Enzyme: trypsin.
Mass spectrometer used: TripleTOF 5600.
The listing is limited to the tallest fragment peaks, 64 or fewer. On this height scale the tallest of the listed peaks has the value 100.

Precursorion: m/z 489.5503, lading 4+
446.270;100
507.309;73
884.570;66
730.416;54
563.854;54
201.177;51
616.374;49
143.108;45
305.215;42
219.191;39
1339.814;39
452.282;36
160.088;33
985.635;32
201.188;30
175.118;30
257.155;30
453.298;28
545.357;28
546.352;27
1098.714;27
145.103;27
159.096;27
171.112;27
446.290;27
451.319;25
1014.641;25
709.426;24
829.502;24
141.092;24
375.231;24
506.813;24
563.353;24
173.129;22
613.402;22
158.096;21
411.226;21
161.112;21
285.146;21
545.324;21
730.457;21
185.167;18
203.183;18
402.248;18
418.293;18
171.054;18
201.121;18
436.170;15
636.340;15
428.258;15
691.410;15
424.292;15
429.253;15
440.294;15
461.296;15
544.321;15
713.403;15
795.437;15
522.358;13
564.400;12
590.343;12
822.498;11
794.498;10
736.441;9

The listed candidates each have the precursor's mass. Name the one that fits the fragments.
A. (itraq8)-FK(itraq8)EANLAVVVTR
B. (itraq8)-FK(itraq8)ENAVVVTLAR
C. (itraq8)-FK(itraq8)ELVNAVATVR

Which one? C, (itraq8)-FK(itraq8)ELVNAVATVR. Matching b and y ions: 5 for A, 4 for B and 12 for C.

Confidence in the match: 99%
What each peak is:
158.10: y(1)-NH3
175.12: y(1)
257.16: y(2)-NH3
375.23: y(3)
424.29: a(1)
428.26: y(4)-H2O
429.25: y(4)-NH3
446.27: y(4)
452.28: b(1)
507.31: b(3)++
563.85: b(4)++
613.40: b(5)++
616.37: y(6)
713.40: y(7)-NH3
730.42: y(7)
829.50: y(8)
884.57: b(2)
985.64: a(3)
1339.81: b(6)